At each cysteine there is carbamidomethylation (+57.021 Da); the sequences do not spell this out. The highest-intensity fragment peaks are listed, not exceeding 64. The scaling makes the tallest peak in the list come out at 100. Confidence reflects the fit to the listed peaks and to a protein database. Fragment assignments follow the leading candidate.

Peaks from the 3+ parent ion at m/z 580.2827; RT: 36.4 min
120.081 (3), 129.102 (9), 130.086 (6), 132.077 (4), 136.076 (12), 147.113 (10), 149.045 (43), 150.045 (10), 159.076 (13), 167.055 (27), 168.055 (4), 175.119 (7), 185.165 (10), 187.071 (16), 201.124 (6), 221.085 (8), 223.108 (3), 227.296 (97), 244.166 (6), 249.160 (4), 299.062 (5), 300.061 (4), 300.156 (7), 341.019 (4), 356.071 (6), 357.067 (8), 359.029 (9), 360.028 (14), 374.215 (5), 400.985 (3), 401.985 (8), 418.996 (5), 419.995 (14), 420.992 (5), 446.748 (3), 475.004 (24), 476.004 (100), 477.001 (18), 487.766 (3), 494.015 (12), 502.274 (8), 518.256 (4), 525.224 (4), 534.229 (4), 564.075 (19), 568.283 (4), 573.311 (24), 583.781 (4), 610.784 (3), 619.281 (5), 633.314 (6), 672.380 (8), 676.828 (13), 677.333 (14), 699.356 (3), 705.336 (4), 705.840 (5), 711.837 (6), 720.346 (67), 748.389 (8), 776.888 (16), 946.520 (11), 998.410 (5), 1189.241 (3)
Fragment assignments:
720.346	y13++
573.311	y5
187.071	b2
776.888	y14++
677.333	y12++ M+1
676.828	y12++
159.076	a2
672.380	y6
502.274	y4
175.119	y1
300.156	b3
633.314	y11++
711.837	y13-NH3++
374.215	y3
583.781	y10++
Hits:
  DALSSVQESQVAQQAR, carrying a sodium ion in place of a proton (+21.982 Da) at an undetermined site (prob. 90%)
Protein: Apolipoprotein C-III (APOC3, P02656)
Organism: Homo sapiens
Precursor neutral mass: 1737.826 Da

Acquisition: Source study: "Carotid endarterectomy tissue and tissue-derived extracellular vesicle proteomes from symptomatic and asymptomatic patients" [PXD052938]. The sample was sourced from Homo sapiens. The proteins were cleaved with trypsin. The peptide ions were fragmented by HCD; the mass spectrometer was Orbitrap Exploris 480.